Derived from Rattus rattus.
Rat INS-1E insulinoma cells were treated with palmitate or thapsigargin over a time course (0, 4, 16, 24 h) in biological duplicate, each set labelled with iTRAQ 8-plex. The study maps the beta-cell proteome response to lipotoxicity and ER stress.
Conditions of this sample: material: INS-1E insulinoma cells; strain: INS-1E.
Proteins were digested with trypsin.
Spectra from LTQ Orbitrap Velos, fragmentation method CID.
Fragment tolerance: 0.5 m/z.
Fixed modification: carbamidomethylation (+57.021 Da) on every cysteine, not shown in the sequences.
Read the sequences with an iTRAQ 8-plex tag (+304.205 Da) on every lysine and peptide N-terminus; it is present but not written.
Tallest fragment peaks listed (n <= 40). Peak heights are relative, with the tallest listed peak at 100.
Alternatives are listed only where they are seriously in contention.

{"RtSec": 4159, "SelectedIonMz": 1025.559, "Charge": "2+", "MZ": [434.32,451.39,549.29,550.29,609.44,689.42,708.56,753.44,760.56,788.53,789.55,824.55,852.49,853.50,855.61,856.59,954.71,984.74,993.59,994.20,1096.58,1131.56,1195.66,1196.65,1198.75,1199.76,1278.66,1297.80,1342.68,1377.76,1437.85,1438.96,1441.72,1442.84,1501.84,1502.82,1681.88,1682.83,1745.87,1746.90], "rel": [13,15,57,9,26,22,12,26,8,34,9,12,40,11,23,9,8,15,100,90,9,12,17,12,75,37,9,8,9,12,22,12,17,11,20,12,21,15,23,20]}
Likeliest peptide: EDGM(+15.99)VPFVFVGTK
Estimated probability: 99%
Formula: C80[13C]14H148N20[15N]2O26S
Monoisotopic mass: 2049.1066 Da
Explained intensity: 53%
Bonds covered: 9 of 12
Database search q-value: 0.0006
Observed mass: 2049.103 Da
Peak labels:
  1198.75 y8
  549.29 b2
  852.49 b5
  1199.76 y8+i
  609.44 y3
  753.44 b4
  855.61 y5
  1501.84 y11
  1195.66 b8
  1441.72 b10
  451.39 y1
  434.32 b1
  1502.82 y11+i
  1196.65 b8+i
  708.56 y4
  824.55 a5
  853.50 b5+i
  1442.84 b10+i
  550.29 b2+i
  1342.68 b9
  1096.58 b7
  856.59 y5+i
  1297.80 y9
  954.71 y6